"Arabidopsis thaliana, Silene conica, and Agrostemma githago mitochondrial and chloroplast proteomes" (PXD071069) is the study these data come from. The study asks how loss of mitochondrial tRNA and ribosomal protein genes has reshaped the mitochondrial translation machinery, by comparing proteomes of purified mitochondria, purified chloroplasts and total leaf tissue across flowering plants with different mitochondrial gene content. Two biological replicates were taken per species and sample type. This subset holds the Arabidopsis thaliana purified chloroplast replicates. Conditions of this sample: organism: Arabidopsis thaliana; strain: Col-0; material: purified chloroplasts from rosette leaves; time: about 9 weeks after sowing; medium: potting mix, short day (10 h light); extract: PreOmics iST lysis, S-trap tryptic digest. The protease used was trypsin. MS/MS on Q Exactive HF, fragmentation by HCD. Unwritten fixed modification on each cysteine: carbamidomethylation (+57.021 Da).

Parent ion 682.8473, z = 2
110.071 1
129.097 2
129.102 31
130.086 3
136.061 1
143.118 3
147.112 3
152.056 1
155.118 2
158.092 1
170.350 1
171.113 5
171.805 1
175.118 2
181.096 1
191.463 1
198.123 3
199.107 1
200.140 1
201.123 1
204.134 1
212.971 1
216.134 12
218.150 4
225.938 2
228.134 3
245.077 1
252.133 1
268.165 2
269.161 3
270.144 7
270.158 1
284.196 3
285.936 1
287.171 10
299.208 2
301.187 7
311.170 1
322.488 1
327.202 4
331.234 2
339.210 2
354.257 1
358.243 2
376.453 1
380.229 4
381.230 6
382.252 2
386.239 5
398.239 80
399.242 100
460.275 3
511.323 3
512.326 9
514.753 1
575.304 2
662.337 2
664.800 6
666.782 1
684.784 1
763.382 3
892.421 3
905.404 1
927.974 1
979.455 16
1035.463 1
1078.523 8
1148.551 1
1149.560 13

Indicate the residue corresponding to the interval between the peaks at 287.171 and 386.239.
Taking the difference yields 99.068, in agreement with valine (V), residue mass 99.068.

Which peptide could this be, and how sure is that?
1. SKAVSETSDELAK, 0.99

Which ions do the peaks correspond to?
129.102 (y1-H2O), 130.086 (y1-NH3), 147.112 (y1), 198.123 (b2-H2O), 199.107 (b2-NH3), 200.140 (y2-H2O), 201.123 (y2-NH3), 216.134 (b2), 218.150 (y2), 269.161 (b3-H2O), 270.144 (b3-NH3), 287.171 (b3), 299.208 (int KAV), 331.234 (y3), 358.243 (a4), 386.239 (b4), 460.275 (y4), 575.304 (y5), 662.337 (y6), 763.382 (y7), 892.421 (y8), 979.455 (y9), 1078.523 (y10), 1149.560 (y11)

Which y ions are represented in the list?
y1, y2, y3, y4, y5, y6, y7, y8, y9, y10 and y11.

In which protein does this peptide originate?
Chlorophyll a-b binding protein CP26, chloroplastic (LHCB5, Q9XF89, Arabidopsis thaliana), residues 49 to 61; it is shared, with other genes numbering 1.